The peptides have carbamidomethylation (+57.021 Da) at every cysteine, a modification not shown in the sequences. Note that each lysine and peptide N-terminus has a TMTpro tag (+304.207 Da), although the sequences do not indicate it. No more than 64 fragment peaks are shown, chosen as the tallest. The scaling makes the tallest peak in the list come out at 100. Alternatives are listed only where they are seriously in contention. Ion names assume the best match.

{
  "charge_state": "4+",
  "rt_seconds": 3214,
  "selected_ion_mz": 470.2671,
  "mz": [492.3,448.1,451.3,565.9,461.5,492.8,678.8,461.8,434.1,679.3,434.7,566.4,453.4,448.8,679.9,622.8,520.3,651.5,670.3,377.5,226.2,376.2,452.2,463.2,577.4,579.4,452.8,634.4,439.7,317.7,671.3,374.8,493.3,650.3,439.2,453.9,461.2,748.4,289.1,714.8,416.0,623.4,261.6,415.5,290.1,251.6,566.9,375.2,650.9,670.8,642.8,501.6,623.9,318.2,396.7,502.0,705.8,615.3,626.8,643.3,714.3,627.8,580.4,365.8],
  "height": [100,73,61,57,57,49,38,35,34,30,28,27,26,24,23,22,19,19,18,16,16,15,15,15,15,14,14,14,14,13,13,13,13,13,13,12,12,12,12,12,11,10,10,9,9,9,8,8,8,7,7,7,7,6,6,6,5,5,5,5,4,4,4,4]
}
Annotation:
448.1: b7++
451.3: y1
565.9: y8++
492.8: y7++
678.8: b12++
622.8: y9++
520.3: b3
651.5: y10++
226.2: y1++
376.2: b1
452.2: y1 iso1
463.2: b2
577.4: b4
579.4: y3
634.4: b5
650.3: y4 or b11++
748.4: b6
714.8: b13++
580.4: y3 iso1
Proposed peptides: {"ASGGGNFPHVAGAK": 0.99}
Modifications: only the fixed ones
Explained intensity: 41%
Protein match: 2',3'-cyclic-nucleotide 2'-phosphodiesterase (KY5_1974, A0A291Q5V7)
Position in protein: 544-557
Stretches of unproven order: P8-A11

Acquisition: The sample was sourced from Streptomyces formicae. Sample conditions: material: whole-cell biomass; medium: SFM agar; time: 5 days growth. Digestion: trypsin. Tandem mass spectra were obtained on Orbitrap Eclipse by means of CID fragmentation. The fragment scans are low resolution (about ±0.5 m/z).